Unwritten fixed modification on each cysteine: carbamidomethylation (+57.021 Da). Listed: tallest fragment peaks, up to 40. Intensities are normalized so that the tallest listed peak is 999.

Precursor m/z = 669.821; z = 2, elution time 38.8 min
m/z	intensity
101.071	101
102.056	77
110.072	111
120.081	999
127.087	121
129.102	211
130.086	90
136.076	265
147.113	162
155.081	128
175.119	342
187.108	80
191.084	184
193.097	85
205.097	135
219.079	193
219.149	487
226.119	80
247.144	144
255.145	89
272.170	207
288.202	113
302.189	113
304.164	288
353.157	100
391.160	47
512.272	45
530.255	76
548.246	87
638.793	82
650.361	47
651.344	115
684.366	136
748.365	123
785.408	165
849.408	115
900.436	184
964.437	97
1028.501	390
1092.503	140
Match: VFGADTSLEM(+15.99)PR (confidence 0.99)
Mods: oxidation on M10
Chemical formula: C57H91N15O20S
Calculated monoisotopic mass: 1337.6286 Da
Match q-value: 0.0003
Protein match: Uncharacterized protein (PHATRDRAFT_54686, B7G2A6)
Residues: 344-355
Explained peaks:
120.08: imm. F
219.15: a2
1028.50: y10-CH4SO
175.12: y1
304.16: b3
272.17: y2
900.44: y8-CH4SO
785.41: y7-CH4SO
247.14: b2
1092.50: y10
684.37: y6-CH4SO
205.10: FG internal
748.37: y6
849.41: y7
964.44: y8
255.15: y2-NH3
548.25: y4
102.06: imm. E
391.16: FGAD internal

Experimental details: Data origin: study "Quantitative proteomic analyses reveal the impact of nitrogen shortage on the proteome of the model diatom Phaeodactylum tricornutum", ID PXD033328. Material from Phaeodactylum tricornutum was analysed. The sample: strain: Pt1 CCMP2561; material: cells; time: 7 days. Cleavage enzyme: trypsin. Measured on Q Exactive HF (HCD).